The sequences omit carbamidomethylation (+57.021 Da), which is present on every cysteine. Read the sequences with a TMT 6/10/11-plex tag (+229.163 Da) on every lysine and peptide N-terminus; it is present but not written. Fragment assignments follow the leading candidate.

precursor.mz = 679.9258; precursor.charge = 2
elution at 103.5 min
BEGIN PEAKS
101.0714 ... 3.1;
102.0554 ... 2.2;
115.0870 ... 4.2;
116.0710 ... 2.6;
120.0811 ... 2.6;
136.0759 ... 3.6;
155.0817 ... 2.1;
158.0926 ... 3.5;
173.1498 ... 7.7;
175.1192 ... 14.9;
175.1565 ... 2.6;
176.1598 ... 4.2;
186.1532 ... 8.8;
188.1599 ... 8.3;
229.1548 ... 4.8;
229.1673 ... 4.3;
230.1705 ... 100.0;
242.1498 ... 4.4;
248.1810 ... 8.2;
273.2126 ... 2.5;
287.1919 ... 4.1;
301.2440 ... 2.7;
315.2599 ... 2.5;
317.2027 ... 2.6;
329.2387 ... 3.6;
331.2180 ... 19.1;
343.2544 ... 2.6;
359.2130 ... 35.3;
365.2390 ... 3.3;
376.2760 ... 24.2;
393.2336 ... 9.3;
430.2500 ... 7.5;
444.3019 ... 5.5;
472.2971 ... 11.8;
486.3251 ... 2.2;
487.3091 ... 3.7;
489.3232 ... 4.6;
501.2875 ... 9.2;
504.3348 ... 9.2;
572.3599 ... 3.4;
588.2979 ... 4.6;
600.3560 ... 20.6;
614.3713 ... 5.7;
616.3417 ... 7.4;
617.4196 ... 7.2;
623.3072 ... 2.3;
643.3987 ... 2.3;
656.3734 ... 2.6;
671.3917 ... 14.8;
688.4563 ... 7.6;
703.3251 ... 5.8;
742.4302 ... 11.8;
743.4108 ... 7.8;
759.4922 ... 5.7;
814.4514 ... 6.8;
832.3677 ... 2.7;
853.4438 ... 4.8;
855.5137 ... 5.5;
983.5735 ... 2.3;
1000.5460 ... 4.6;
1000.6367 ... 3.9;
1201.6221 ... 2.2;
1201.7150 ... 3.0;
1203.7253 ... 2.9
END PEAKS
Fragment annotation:
- 376.2760: y1 +K
- 504.3348: y2 +Q
- 617.4196: y3 +L
- 688.4563: y4 +A
- 759.4922: y5 +A
- 1000.6367: y7 +LQ
- 359.2130: b1 +E
- 472.2971: b2 +L
- 600.3560: b3 +Q
- 671.3917: b4 +A
- 742.4302: b5 +A
- 855.5137: b6 +L
- 983.5735: b7 +Q
- 486.3251: y2-H2O
- 487.3091: y2-NH3
- 331.2180: a1
- 444.3019: a2
- 572.3599: a3
- 643.3987: a4
- 101.0714: imm(Q)
- 102.0554: imm(E)
- 230.1705: whole tag
Call: ELQAALQK
Confidence: 99%
Explained intensity: 60% | Bond coverage: 7 of 7 | Observed mass: 1357.837 Da
Probable second peptide in the scan: EAALEALQER, charge 2, m/z 679.88; its peaks: y1 175.1192, b2 430.2500, b3 501.2875, b4 614.3713, y5 616.3417, b5 743.4108, b6 814.4514, y9 1000.5460

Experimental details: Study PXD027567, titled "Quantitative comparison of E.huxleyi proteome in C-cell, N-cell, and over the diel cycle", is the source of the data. The sample is from Emiliania huxleyi. Digested with trypsin. Instrument = Q Exactive HF; fragmentation = HCD.